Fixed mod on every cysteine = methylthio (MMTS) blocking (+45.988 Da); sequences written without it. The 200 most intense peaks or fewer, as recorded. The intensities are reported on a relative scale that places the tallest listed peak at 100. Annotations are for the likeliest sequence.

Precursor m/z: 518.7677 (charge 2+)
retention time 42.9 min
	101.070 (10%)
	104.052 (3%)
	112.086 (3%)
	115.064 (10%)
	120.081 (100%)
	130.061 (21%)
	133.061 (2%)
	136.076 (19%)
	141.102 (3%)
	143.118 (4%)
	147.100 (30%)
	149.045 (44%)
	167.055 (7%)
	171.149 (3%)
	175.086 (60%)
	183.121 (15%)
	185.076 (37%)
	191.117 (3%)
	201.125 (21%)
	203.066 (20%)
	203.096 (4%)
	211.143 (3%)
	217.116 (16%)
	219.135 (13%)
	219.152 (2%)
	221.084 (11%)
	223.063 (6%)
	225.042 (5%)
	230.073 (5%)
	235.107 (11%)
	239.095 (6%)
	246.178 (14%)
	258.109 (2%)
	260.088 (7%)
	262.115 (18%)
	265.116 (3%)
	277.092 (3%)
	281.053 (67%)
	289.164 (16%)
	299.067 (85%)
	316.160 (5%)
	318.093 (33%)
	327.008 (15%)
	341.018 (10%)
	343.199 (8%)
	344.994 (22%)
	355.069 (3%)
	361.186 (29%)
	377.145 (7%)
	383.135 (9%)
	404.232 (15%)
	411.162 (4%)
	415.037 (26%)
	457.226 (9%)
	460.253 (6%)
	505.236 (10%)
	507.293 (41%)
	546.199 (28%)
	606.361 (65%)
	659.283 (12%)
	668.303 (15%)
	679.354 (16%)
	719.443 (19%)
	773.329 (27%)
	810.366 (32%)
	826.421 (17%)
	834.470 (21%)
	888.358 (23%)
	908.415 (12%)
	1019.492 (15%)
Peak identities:
ion	m/z
imm. F	120.081
b2	203.066
y2	246.178
b3	318.093
y3-NH3	343.199
int. VFN	361.186
int. VFNV	460.253
y4	507.293
y5	606.361
y6	719.443
y7	834.470
ID: DSDIVFNVK
Chance of being right: 99%
Precursor error: -2.7 ppm; Intensity explained: 28%; Backbone bonds with an ion: 5 of 8; Residues the ladder does not order: D1-S2, F6-N7, V8-K9

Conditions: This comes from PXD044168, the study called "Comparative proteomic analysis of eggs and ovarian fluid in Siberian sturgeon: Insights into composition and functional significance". Taxonomy: Acipenser baerii. Cleavage enzyme: trypsin. MS used: Orbitrap Exploris 480.